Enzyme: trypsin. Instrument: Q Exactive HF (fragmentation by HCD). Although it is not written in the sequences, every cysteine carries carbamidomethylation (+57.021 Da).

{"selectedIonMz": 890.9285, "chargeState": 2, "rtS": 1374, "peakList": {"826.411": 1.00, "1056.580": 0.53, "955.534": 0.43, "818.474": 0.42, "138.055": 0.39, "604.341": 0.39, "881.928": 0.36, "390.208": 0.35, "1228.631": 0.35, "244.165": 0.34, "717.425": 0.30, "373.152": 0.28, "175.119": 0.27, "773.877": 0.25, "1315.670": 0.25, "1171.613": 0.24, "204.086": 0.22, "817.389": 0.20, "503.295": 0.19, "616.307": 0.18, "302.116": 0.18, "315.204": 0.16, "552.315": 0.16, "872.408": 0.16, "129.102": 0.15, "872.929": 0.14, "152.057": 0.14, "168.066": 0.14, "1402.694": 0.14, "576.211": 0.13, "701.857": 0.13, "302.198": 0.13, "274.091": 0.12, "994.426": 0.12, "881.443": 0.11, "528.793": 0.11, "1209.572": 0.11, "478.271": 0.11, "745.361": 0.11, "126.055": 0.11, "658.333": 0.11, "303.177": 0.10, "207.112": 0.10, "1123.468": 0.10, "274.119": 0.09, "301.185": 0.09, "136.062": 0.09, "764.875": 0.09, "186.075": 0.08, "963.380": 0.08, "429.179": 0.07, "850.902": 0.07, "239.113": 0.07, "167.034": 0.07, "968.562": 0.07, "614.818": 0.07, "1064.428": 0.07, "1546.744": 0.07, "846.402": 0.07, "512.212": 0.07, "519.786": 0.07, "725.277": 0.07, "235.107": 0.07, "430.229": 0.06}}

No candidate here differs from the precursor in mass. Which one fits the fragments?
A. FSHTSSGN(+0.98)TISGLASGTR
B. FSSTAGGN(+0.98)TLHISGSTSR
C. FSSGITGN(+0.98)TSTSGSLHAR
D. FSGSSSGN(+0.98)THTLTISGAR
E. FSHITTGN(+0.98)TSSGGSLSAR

Choice D (FSGSSSGN(+0.98)THTLTISGAR).

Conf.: almost certain, 99%
What each peak is: 175.119 = y1; 207.112 = a2; 235.107 = b2; 239.113 = internal-TH; 274.119 = b3-H2O; 303.177 = y3; 390.208 = y4; 478.271 = y9^2+; 503.295 = y5; 519.786 = y10-H2O^2+; 528.793 = y10^2+; 604.341 = y6; 614.818 = y12^2+; 658.333 = y13^2+; 701.857 = y14^2+; 717.425 = y7; 725.277 = b8; 745.361 = y15^2+; 764.875 = y16-H2O^2+; 773.877 = y16^2+; 817.389 = y17^2+; 818.474 = y8; 881.928 = precursor-H2O^2+; 955.534 = y9; 963.380 = b10; 1056.580 = y10; 1064.428 = b11; 1171.613 = y11; 1228.631 = y12; 1315.670 = y13; 1402.694 = y14; 1546.744 = y16